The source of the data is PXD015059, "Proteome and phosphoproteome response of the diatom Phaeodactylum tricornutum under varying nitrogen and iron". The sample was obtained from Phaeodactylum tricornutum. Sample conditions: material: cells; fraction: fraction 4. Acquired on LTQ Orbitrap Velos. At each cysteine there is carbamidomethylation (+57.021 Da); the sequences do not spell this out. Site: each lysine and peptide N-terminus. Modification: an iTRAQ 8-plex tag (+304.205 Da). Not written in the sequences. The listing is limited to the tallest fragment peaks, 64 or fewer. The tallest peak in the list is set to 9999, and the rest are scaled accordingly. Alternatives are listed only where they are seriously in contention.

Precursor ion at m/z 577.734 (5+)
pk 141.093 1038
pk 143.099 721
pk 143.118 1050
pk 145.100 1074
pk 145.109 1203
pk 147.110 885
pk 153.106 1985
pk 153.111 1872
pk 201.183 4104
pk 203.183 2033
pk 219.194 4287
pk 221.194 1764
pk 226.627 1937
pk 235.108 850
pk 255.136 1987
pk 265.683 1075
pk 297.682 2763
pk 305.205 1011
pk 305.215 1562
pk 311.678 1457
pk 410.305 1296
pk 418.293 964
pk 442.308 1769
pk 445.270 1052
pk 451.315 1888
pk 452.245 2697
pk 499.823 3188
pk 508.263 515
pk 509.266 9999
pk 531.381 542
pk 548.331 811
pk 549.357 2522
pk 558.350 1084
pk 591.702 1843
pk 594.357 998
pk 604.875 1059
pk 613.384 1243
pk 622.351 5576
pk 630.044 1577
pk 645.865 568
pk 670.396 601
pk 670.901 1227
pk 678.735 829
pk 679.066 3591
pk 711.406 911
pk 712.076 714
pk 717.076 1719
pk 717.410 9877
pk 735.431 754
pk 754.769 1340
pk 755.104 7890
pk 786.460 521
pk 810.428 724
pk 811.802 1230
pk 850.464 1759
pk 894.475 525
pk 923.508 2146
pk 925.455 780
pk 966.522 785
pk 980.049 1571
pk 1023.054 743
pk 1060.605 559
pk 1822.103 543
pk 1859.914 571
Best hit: M[Oxidation]GLIDFDKDQVDKK
Confidence: 99%
PTMs: oxidation on M1
Formula: C100[13C]28H214N30[15N]4O37S
Calculated monoisotopic mass: 2883.6451 Da
Intensity explained: 57%
Bonds covered: 13 of 13
Order not fixed by the main ion series: none
Ions assigned: 451.315 (y1), 442.308 (y2^2), 499.823 (y3^2), 549.357 (y4^2), 613.384 (y5^2), 670.901 (y6^2), 591.702 (y7^3), 630.044 (y8^3), 679.066 (y9^3), 717.410 (y10^3), 755.104 (y11^3), 811.802 (y13^3), 452.245 (b1), 509.266 (b2), 622.351 (b3), 735.431 (b4), 850.464 (b5), 894.475 (b10^2), 604.875 (y5-17^2), 445.270 (b2-64), 558.350 (b3-64), 786.460 (b5-64), 594.357 (a3), 548.331 (int(DK)), 810.428 (int(DFDK)), 305.215 (tag ion)